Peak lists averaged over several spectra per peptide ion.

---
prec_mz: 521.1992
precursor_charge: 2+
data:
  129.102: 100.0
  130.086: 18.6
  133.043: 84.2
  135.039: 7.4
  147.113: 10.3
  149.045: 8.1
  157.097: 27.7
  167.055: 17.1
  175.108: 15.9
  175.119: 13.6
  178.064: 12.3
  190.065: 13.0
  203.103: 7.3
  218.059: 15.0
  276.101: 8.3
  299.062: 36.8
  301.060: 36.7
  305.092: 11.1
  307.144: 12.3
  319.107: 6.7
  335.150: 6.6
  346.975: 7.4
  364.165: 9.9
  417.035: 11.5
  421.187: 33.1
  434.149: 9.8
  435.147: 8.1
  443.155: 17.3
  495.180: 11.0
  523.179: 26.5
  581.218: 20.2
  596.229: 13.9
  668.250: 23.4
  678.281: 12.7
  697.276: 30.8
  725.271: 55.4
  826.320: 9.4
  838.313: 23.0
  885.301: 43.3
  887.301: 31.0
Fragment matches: y1+ (147.113), y2+ (307.144), y3+ (364.165), y4+ (421.187), y5+ (581.218), y6+ (668.250), y7+ (725.271), y8+ (885.301), y8++ (443.155), b2+ (157.097), y1-NH3+ (130.086), y8-H2O++ (434.149), a2+ (129.102), internal C[+57.0215]G-CO (190.065), internal C[+57.0215]G (218.059), internal C[+57.0215]GS (305.092), imm. C(cam) (133.043)
Assignment: GVC[+57.0215]GSC[+57.0215]GGC[+57.0215]K [0.99]
Calculated mass: 1040.3838 Da
Share of listed intensity explained: 58%
Cleavages seen: 8 of 9
Protein match: Keratin-associated protein 5-3 (KRTAP5-3, Q6L8H2)
Taxon: Homo sapiens

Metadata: Derived from Homo sapiens. Ions fragmented via HCD.